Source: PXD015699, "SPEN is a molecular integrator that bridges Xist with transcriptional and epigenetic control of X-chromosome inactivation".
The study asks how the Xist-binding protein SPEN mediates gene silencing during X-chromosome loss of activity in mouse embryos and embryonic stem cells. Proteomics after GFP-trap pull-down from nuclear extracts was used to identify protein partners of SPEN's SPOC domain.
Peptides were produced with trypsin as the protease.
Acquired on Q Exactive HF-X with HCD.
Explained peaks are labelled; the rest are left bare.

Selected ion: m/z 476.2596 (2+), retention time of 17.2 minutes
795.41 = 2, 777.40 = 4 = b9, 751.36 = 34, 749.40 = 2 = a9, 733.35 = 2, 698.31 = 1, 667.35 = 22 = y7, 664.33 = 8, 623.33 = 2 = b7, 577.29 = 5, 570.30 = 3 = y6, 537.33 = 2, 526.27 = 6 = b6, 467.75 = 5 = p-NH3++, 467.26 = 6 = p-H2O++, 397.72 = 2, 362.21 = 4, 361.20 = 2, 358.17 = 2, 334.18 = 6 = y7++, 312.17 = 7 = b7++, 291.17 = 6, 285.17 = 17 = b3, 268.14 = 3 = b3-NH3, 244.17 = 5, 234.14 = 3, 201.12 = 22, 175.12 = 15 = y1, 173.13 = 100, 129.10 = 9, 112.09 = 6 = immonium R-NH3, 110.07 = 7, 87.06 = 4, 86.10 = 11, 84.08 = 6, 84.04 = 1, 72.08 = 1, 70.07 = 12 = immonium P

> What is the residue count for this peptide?
10 amino acid residues.

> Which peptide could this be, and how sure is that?
AGRPSGPPGR, probability 99%

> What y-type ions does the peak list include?
y1, y6 and y7.

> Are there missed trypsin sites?
No, none.

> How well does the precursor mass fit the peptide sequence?
The error is 0.0 ppm, given a calculated m/z of 476.2596.

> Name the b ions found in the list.
b3, b6, b7 and b9.